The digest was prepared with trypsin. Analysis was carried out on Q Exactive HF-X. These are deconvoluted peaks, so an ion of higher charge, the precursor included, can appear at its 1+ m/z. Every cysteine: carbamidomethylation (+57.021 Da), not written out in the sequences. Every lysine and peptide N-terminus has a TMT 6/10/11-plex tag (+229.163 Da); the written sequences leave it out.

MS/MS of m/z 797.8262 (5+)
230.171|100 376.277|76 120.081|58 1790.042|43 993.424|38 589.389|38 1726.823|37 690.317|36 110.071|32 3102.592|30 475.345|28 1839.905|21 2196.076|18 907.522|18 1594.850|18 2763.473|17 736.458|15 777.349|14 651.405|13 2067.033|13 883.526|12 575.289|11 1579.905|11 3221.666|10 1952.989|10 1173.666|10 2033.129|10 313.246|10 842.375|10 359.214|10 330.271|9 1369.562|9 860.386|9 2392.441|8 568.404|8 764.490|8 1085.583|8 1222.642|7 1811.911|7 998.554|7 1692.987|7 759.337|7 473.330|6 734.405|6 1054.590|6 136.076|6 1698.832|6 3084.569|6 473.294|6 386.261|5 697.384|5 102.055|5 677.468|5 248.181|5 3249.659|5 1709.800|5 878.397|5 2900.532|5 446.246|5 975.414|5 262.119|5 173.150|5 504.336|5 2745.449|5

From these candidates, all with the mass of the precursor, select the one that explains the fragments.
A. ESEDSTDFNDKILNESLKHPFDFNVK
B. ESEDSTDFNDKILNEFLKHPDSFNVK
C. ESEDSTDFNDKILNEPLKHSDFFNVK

Answer: C, ESEDSTDFNDKILNEPLKHSDFFNVK. For the b and y ions, the match counts are 22 for A, 21 for B and 29 for C.

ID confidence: 0.99
Explained peaks: y1 = 376.277, y2 = 475.345, y3 = 589.389, y4 = 736.458, y5 = 883.526, y6 = 998.554, y7 = 1085.583, y8 = 1222.642, y9 = 1579.905, y10 = 1692.987, y11 = 1790.042, y13 = 2033.129, b1 = 359.214, b2 = 446.246, b3 = 575.289, b4 = 690.317, b5 = 777.349, b6 = 878.397, b7 = 993.424, b10 = 1369.562, b11 = 1726.823, b12 = 1839.905, b13 = 1952.989, b14 = 2067.033, b15 = 2196.076, b18 = 2763.473, b19 = 2900.532, b21 = 3102.592, b22 = 3249.659, b5-H2O = 759.337, b6-H2O = 860.386, b7-H2O = 975.414, b11-NH3 = 1709.800, b18-H2O = 2745.449, b21-H2O = 3084.569, a11 = 1698.832, a12 = 1811.911, a22 = 3221.666, internal FN = 262.119, internal DK = 473.294, internal PLK = 568.404, internal KHSD = 697.384, internal FNDK = 734.405, internal PLKHSD = 907.522, immonium E = 102.055, immonium H = 110.071, immonium F = 120.081, intact tag = 230.171